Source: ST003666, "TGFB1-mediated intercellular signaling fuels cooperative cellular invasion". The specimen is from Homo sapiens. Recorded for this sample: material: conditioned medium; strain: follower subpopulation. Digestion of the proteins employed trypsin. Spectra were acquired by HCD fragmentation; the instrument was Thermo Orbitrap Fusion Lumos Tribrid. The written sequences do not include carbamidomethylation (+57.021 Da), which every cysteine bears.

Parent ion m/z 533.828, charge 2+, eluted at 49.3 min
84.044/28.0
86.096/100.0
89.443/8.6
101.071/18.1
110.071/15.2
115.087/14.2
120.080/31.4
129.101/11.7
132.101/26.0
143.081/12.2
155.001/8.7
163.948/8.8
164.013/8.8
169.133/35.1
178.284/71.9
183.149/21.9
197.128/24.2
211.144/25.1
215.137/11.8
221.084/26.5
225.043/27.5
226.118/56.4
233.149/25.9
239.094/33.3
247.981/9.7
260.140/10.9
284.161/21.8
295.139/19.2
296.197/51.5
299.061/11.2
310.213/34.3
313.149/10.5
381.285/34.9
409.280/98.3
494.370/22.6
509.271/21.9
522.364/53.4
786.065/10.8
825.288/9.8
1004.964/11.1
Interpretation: LPVVLPQSTL (99%)
Mods: none
Chemical formula: C50H87N11O14
Calculated mass: 1065.6434 Da
Share of listed intensity explained: 54%
Bond coverage: 6 of 9
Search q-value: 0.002
From protein: Serine protease 23 (PRSS23, O95084)
Observed mass: 1065.641 Da
Matched peaks: 84.044 [imm. Q-NH3], 86.096 [imm. L/I], 101.071 [imm. Q], 132.101 [y1], 183.149 [a2], 211.144 [b2], 215.137 [y2-H2O], 233.149 [y2], 295.139 [internal PQS-H2O], 296.197 [internal PVV], 310.213 [b3], 313.149 [internal PQS], 381.285 [a4], 409.280 [b4], 494.370 [a5], 522.364 [b5]